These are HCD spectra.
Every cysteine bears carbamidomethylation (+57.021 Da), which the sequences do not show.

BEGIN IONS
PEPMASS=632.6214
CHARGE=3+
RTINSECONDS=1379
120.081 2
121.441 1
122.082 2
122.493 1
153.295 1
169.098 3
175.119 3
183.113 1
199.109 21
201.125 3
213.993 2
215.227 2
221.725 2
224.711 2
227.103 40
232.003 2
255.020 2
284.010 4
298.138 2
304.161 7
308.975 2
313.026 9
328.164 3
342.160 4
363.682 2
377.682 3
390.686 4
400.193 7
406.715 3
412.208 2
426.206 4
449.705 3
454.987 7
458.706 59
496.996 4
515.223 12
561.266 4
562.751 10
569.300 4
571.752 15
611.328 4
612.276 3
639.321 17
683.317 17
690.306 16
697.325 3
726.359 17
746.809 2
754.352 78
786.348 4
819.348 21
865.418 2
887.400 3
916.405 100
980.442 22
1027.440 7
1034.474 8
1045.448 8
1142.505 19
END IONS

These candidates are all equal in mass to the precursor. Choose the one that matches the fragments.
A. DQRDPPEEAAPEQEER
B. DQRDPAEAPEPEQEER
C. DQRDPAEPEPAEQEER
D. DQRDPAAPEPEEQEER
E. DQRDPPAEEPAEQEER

Choice D, DQRDPAAPEPEEQEER.

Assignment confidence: near certain, 99%
Marked peaks: 916.405 = y7 | 754.352 = b7 | 458.706 = y7^2 | 227.103 = internal PE | 980.442 = b9 | 199.109 = internal PE-CO | 819.348 = y6 | 1142.505 = y9 | 683.317 = b6 | 726.359 = a7 | 690.306 = y5 | 571.752 = y9^2 | 515.223 = b4 | 562.751 = y9-H2O^2 | 1045.448 = y8 | 1027.440 = y8-H2O | 400.193 = b3 | 304.161 = y2 | 426.206 = b8^2 | 561.266 = y4 | 342.160 = b6^2 | 377.682 = b7^2 | 169.098 = internal PA | 175.119 = y1 | 449.705 = y7-H2O^2 | 612.276 = b5